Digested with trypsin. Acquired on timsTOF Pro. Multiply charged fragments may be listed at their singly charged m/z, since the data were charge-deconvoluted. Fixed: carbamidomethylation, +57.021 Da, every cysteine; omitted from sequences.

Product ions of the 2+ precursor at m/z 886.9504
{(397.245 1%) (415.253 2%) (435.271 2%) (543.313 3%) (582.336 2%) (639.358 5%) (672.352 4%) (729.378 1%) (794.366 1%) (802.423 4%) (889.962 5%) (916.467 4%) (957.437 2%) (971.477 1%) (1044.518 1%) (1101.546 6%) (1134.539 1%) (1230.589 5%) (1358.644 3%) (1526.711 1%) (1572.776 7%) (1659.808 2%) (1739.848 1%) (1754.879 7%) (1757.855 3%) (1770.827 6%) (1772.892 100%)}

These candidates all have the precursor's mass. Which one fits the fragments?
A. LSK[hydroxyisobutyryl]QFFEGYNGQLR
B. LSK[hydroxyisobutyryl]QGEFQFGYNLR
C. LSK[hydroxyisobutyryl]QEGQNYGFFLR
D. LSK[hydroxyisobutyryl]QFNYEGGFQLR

C, which is LSK[hydroxyisobutyryl]QEGQNYGFFLR.

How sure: fairly high
Peak annotations: 1772.892 precursor | 1572.776 y12 | 1101.546 y9 | 639.358 y5 | 1230.589 y10 | 916.467 y7 | 672.352 b5 | 802.423 y6 | 543.313 b4 | 1358.644 y11 | 435.271 y3 | 582.336 y4 | 415.253 b3 | 1659.808 y13 | 397.245 b3-H2O | 1044.518 y8 | 971.477 b8 | 1134.539 b9 | 729.378 b6